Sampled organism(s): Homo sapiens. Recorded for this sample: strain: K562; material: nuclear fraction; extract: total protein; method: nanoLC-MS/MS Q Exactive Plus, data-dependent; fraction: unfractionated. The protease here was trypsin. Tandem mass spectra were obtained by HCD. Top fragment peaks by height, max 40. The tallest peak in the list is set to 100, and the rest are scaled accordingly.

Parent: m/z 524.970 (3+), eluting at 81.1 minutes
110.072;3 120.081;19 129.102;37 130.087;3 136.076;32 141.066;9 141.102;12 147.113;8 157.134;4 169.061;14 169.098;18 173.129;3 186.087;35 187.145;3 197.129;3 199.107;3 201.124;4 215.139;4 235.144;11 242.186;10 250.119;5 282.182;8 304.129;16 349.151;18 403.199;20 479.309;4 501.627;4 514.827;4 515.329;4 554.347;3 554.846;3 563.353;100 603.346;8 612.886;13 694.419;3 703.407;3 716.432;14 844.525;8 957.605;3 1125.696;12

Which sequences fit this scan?
ANYVPALKLNQTLK [90%]

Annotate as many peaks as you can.
m/z 129.102: y1-H2O
m/z 130.087: y1-NH3
m/z 136.076: Y immonium
m/z 141.102: int PA-CO
m/z 147.113: y1
m/z 169.061: b2-NH3
m/z 169.098: int PA
m/z 186.087: b2
m/z 187.145: int TL-CO
m/z 197.129: int VP
m/z 215.139: int TL
m/z 242.186: y2-H2O
m/z 282.182: int PAL
m/z 349.151: b3
m/z 479.309: y8++
m/z 514.827: y9++
m/z 515.329: y9++ isotope
m/z 554.347: y10-H2O++
m/z 554.846: y10-NH3++
m/z 563.353: y10++
m/z 603.346: y5
m/z 612.886: y11++
m/z 694.419: y12++
m/z 716.432: y6
m/z 844.525: y7
m/z 957.605: y8
m/z 1125.696: y10